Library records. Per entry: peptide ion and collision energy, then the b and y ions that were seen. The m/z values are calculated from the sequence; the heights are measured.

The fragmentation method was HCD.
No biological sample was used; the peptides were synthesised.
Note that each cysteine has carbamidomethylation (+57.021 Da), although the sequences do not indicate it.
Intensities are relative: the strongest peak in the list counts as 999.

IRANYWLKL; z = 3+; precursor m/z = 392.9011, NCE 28
add_peak(132.102, 77) = y1
add_peak(187.144, 10) = y3++
add_peak(228.140, 24) = b4++
add_peak(260.197, 636) = y2
add_peak(270.192, 87) = b2
add_peak(309.672, 15) = b5++
add_peak(341.230, 58) = b3
add_peak(361.715, 29) = y5++
add_peak(373.281, 526) = y3
add_peak(402.711, 21) = b6++
add_peak(455.272, 999) = b4
add_peak(532.306, 40) = y8++
add_peak(559.360, 263) = y4
add_peak(618.336, 555) = b5
add_peak(804.415, 83) = b6
add_peak(917.499, 27) = b7

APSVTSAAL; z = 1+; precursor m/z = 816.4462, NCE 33
add_peak(132.102, 36) = y1
add_peak(169.097, 572) = b2
add_peak(203.139, 162) = y2
add_peak(256.129, 999) = b3
add_peak(274.176, 93) = y3
add_peak(355.198, 541) = b4
add_peak(361.208, 44) = y4
add_peak(456.245, 615) = b5
add_peak(462.256, 126) = y5
add_peak(543.277, 400) = b6
add_peak(614.314, 474) = b7
add_peak(685.352, 229) = b8
add_peak(745.409, 82) = y8

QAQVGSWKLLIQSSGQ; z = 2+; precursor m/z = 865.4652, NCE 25
add_peak(147.076, 661) = y1
add_peak(200.103, 278) = b2
add_peak(204.098, 719) = y2
add_peak(291.130, 434) = y3
add_peak(328.162, 779) = b3
add_peak(378.162, 905) = y4
add_peak(427.230, 333) = b4
add_peak(484.251, 87) = b5
add_peak(499.775, 48) = b9++
add_peak(506.221, 999) = y5
add_peak(571.283, 109) = b6
add_peak(612.859, 30) = b11++
add_peak(619.305, 520) = y6
add_peak(676.888, 70) = b12++
add_peak(720.404, 70) = b13++
add_peak(732.389, 159) = y7
add_peak(757.363, 179) = b7
add_peak(765.917, 92) = y14++
add_peak(792.431, 78) = b15++
add_peak(801.436, 46) = y15++
add_peak(845.473, 98) = y8
add_peak(885.458, 81) = b8
add_peak(973.568, 260) = y9
add_peak(998.542, 248) = b9
add_peak(1111.626, 505) = b10
add_peak(1159.647, 200) = y10
add_peak(1224.710, 605) = b11
add_peak(1246.679, 195) = y11
add_peak(1303.700, 849) = y12
add_peak(1352.769, 334) = b12
add_peak(1402.769, 312) = y13
add_peak(1439.801, 71) = b13
add_peak(1530.828, 124) = y14
add_peak(1583.854, 32) = b15

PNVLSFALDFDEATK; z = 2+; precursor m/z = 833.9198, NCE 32
add_peak(147.113, 77) = y1
add_peak(212.103, 999) = b2
add_peak(248.160, 78) = y2
add_peak(311.171, 903) = b3
add_peak(319.198, 86) = y3
add_peak(424.255, 103) = b4
add_peak(448.240, 132) = y4
add_peak(511.287, 39) = b5
add_peak(563.267, 89) = y5
add_peak(710.336, 175) = y6
add_peak(825.362, 194) = y7
add_peak(938.447, 175) = y8
add_peak(957.504, 41) = b9
add_peak(1009.484, 244) = y9
add_peak(1156.552, 228) = y10
add_peak(1243.584, 459) = y11
add_peak(1356.668, 280) = y12
add_peak(1455.737, 74) = y13